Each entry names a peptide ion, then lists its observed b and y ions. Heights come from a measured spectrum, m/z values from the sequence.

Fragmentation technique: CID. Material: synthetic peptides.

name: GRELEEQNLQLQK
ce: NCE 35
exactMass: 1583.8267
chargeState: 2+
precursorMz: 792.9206
m/e | int | Ion
----- | ----- | -----
275.171 | 8 | y2
343.172 | 6 | b3
357.674 | 1 | b6²⁺
372.224 | 2 | y6²⁺
388.255 | 28 | y3
421.704 | 2 | b7²⁺
436.253 | 1 | y7²⁺
456.257 | 11 | b4
478.725 | 4 | b8²⁺
516.314 | 13 | y4
535.267 | 13 | b9²⁺
565.296 | 1 | y9²⁺
585.299 | 44 | b5
599.297 | 12 | b10²⁺
621.838 | 1 | y10²⁺
629.398 | 15 | y5
655.839 | 20 | b11²⁺
686.359 | 4 | y11²⁺
714.342 | 41 | b6
719.868 | 7 | b12²⁺
743.441 | 16 | y6
764.410 | 2 | y12²⁺
842.400 | 32 | b7
871.500 | 16 | y7
956.443 | 37 | b8
1000.542 | 30 | y8
1069.527 | 64 | b9
1129.585 | 8 | y9
1197.586 | 100 | b10
1242.669 | 5 | y10
1310.670 | 90 | b11
1371.711 | 8 | y11
1438.729 | 42 | b12

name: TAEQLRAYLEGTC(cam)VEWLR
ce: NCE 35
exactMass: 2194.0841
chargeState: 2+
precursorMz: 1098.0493
m/e | int | Ion
----- | ----- | -----
430.193 | 3 | b4
474.282 | 27 | y3
523.785 | 1 | b9²⁺
543.277 | 3 | b5
575.271 | 1 | y9²⁺
588.306 | 2 | b10²⁺
603.325 | 6 | y4
631.814 | 1 | y10²⁺
667.341 | 2 | b12²⁺
699.378 | 15 | b6
702.393 | 5 | y5
747.356 | 1 | b13²⁺
770.416 | 5 | b7
826.914 | 6 | y13²⁺
861.412 | 2 | b15²⁺
862.424 | 8 | y6
883.456 | 8 | y14²⁺
933.479 | 14 | b8
947.486 | 69 | y15²⁺
954.451 | 7 | b16²⁺
963.472 | 17 | y7
1010.993 | 3 | b17²⁺
1012.007 | 9 | y16²⁺
1020.493 | 100 | y8
1046.563 | 20 | b9
1047.526 | 14 | y17²⁺
1149.536 | 26 | y9
1175.605 | 72 | b10
1232.627 | 4 | b11
1262.620 | 26 | y10
1333.675 | 6 | b12
1425.683 | 31 | y11
1493.705 | 5 | b13
1496.720 | 40 | y12
1592.774 | 10 | b14
1652.821 | 1 | y13
1721.816 | 38 | b15
1765.905 | 1 | y14
1907.896 | 4 | b16

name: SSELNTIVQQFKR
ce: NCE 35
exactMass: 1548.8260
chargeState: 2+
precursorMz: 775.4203
m/e | int | Ion
----- | ----- | -----
303.214 | 4 | y2
304.114 | 8 | b3
403.238 | 1 | y6²⁺
417.198 | 6 | b4
450.282 | 12 | y3
510.303 | 4 | y8²⁺
531.241 | 3 | b5
567.325 | 17 | y9²⁺
578.341 | 20 | y4
623.867 | 42 | y10²⁺
632.289 | 9 | b6
688.364 | 24 | b12²⁺
688.388 | 24 | y11²⁺
706.399 | 48 | y5
731.904 | 7 | y12²⁺
745.373 | 15 | b7
805.468 | 100 | y6
844.441 | 6 | b8
918.552 | 43 | y7
972.500 | 3 | b9
1019.600 | 37 | y8
1100.558 | 4 | b10
1133.643 | 36 | y9
1246.727 | 7 | y10
1247.627 | 6 | b11
1375.722 | 5 | b12
1375.769 | 5 | y11

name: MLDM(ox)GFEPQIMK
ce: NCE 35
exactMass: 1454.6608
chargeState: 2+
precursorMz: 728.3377
m/e | int | Ion
----- | ----- | -----
245.132 | 6 | b2
278.153 | 14 | y2
360.159 | 10 | b3
373.199 | 1 | y6²⁺
391.237 | 10 | y3
475.244 | 1 | y8²⁺
507.194 | 11 | b4
519.296 | 3 | y4
548.762 | 7 | y9²⁺
564.216 | 7 | b5
606.275 | 30 | y10²⁺
616.349 | 100 | y5
662.817 | 14 | y11²⁺
711.284 | 35 | b6
745.391 | 38 | y6
840.327 | 48 | b7
892.460 | 20 | y7
937.379 | 1 | b8
949.481 | 49 | y8
1065.438 | 11 | b9
1096.517 | 18 | y9
1178.522 | 26 | b10
1211.543 | 27 | y10
1309.562 | 15 | b11
1324.628 | 1 | y11

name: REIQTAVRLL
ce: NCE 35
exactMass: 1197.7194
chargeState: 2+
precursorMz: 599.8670
m/e | int | Ion
----- | ----- | -----
245.186 | 4 | y2
286.151 | 5 | b2
286.200 | 5 | y5²⁺
314.674 | 2 | b5²⁺
350.193 | 1 | b6²⁺
399.235 | 5 | b3
401.287 | 5 | y3
457.295 | 1 | y8²⁺
477.778 | 100 | b8²⁺
500.355 | 5 | y4
521.816 | 7 | y9²⁺
527.294 | 9 | b4
571.393 | 10 | y5
628.341 | 7 | b5
672.440 | 9 | y6
699.378 | 26 | b6
798.447 | 24 | b7
800.499 | 11 | y7
913.583 | 22 | y8
954.548 | 1 | b8
1042.625 | 16 | y9
1067.632 | 4 | b9

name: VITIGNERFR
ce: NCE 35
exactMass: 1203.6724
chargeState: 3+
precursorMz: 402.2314
m/e | int | Ion
----- | ----- | -----
175.119 | 1 | y1
213.160 | 8 | b2
239.648 | 1 | y3²⁺
304.169 | 1 | y4²⁺
314.207 | 1 | b3
322.187 | 1 | y2
361.191 | 1 | y5²⁺
389.701 | 5 | y6²⁺
427.292 | 1 | b4
442.253 | 1 | b8²⁺
446.243 | 5 | y7²⁺
478.288 | 1 | y3
484.313 | 1 | b5
496.767 | 100 | y8²⁺
553.309 | 4 | y9²⁺
598.356 | 1 | b6
607.331 | 1 | y4
721.374 | 1 | y5
727.398 | 1 | b7
778.395 | 1 | y6
891.480 | 1 | y7

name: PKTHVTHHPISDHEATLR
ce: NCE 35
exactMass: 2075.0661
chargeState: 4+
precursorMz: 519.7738
m/e | int | Ion
----- | ----- | -----
164.105 | 1 | b3²⁺
175.119 | 8 | y1
195.129 | 2 | y3²⁺
222.131 | 1 | b6³⁺
226.155 | 15 | b2
242.801 | 1 | y6³⁺
281.144 | 1 | y7³⁺
282.169 | 3 | b5²⁺
288.203 | 6 | y2
295.169 | 1 | y5²⁺
310.154 | 1 | y8³⁺
313.503 | 1 | b8³⁺
327.203 | 2 | b3
345.854 | 6 | b9³⁺
363.698 | 20 | y6²⁺
380.200 | 12 | y10³⁺
383.549 | 3 | b10³⁺
389.251 | 9 | y3
401.222 | 4 | b7²⁺
412.560 | 4 | b11³⁺
421.212 | 8 | y7²⁺
425.886 | 25 | y11³⁺
460.288 | 50 | y4
464.728 | 15 | y8²⁺
469.751 | 58 | b8²⁺
471.573 | 9 | y12³⁺
496.588 | 30 | b13³⁺
518.278 | 1 | b9²⁺
538.278 | 17 | y14³⁺
539.602 | 26 | b14³⁺
563.281 | 18 | b15³⁺
563.330 | 18 | b5
569.796 | 68 | y10²⁺
574.820 | 11 | b10²⁺
583.964 | 22 | y15³⁺
589.330 | 20 | y5
596.964 | 6 | b16³⁺
617.647 | 100 | y16³⁺
618.336 | 100 | b11²⁺
634.659 | 22 | b17³⁺
638.326 | 11 | y11²⁺
660.345 | 16 | y17³⁺
664.378 | 10 | b6
675.849 | 23 | b12²⁺
706.855 | 2 | y12²⁺
726.389 | 12 | y6
744.379 | 15 | b13²⁺
757.379 | 7 | y13²⁺
801.437 | 12 | b7
806.913 | 9 | y14²⁺
808.900 | 1 | b14²⁺
841.416 | 7 | y7
844.419 | 1 | b15²⁺
928.448 | 5 | y8
938.495 | 4 | b8
951.484 | 1 | b17²⁺
1035.548 | 1 | b9
1041.532 | 1 | y9
1138.585 | 2 | y10
1275.644 | 1 | y11

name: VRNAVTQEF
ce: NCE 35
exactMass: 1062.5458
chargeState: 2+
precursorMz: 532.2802
m/e | int | Ion
----- | ----- | -----
166.086 | 12 | y1
221.132 | 1 | b4²⁺
256.177 | 5 | b2
270.666 | 1 | b5²⁺
295.129 | 16 | y2
321.190 | 1 | b6²⁺
370.220 | 2 | b3
385.219 | 6 | b7²⁺
423.187 | 12 | y3
441.257 | 36 | b4
449.741 | 93 | b8²⁺
482.746 | 1 | y8²⁺
524.235 | 44 | y4
540.325 | 100 | b5
623.304 | 7 | y5
641.373 | 27 | b6
694.341 | 1 | y6
769.432 | 47 | b7
808.384 | 5 | y7
898.474 | 29 | b8
964.485 | 1 | y8